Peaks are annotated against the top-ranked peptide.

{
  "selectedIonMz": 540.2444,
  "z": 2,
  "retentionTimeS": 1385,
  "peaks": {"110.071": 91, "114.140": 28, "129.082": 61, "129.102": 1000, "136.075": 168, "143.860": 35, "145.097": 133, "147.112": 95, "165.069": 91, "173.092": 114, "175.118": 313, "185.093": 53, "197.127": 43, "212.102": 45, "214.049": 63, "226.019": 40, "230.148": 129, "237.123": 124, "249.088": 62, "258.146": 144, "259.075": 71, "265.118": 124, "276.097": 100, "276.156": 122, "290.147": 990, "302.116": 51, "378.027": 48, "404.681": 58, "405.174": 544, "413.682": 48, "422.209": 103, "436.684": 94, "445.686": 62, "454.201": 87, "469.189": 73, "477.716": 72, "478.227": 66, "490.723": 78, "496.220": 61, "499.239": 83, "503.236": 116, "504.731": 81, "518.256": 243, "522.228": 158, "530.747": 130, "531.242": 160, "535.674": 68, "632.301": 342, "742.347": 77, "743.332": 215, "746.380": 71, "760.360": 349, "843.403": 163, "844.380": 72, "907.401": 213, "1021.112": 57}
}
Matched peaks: 175.12 -> y1; 290.15 -> y2; 405.17 -> y3; 518.26 -> y4; 632.30 -> y5; 760.36 -> y6; 907.40 -> y7; 454.20 -> y7(2+); 504.73 -> y8(2+); 173.09 -> b2; 742.35 -> y6-H2O; 743.33 -> y6-NH3; 843.40 -> y7-CH4SO; 445.69 -> y7-NH3(2+); 496.22 -> y8-NH3(2+); 302.12 -> b3-H2O; 145.10 -> a2; 531.24 -> p-H2O(2+)
Assignment: ATM(ox)QNLN(deam)DR
Chance of being right: 0.99
PTMs: oxidation on M3 and deamidation on N7
Molecular formula: C41H70N14O18S
Bond coverage: 8 of 8
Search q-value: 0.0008
Neutral mass: 1078.474 Da
Stretches of unproven order: none

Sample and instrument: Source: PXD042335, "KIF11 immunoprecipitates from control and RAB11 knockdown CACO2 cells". Taxonomy: Homo sapiens. The sample: strain: Caco2; material: cell lysate immunoprecipitate. The sample was digested using trypsin. Instrument and fragmentation method: Q Exactive HF, HCD.